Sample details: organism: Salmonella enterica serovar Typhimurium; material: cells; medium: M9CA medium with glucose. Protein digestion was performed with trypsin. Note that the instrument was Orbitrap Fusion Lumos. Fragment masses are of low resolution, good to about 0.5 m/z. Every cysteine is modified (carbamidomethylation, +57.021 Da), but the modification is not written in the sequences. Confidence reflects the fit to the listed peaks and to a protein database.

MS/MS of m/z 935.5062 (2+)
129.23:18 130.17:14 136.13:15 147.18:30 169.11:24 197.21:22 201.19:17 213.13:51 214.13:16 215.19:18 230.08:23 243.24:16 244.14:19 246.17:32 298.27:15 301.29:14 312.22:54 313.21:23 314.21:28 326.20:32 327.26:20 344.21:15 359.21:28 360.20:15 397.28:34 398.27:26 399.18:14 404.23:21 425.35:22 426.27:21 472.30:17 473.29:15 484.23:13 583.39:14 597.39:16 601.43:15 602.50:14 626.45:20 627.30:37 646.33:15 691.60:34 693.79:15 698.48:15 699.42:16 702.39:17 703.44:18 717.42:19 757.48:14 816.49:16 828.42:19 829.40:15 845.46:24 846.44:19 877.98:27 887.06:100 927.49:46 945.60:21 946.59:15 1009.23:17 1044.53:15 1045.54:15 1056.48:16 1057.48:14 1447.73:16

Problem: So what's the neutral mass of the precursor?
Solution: Take the m/z, subtract 1.00728, multiply what remains by 2, and you get 1868.998 Da.

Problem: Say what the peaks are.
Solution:
y1-H2O	129.23
y1	147.18
a2	169.11
b2	197.21
y2	246.17
b3	312.22
y3	359.21
a4	397.28
b4	425.35
y4	472.30
b6	583.39
y5	601.43
b7	698.48
y6	702.39
prec-NH3++	927.49

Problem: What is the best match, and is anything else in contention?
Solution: VPDIGTDEVEITEILVK, high

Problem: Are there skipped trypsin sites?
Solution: It has none.

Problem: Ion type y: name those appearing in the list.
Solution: y1, y2, y3, y4, y5 and y6.

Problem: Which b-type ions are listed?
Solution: b2, b3, b4, b6 and b7.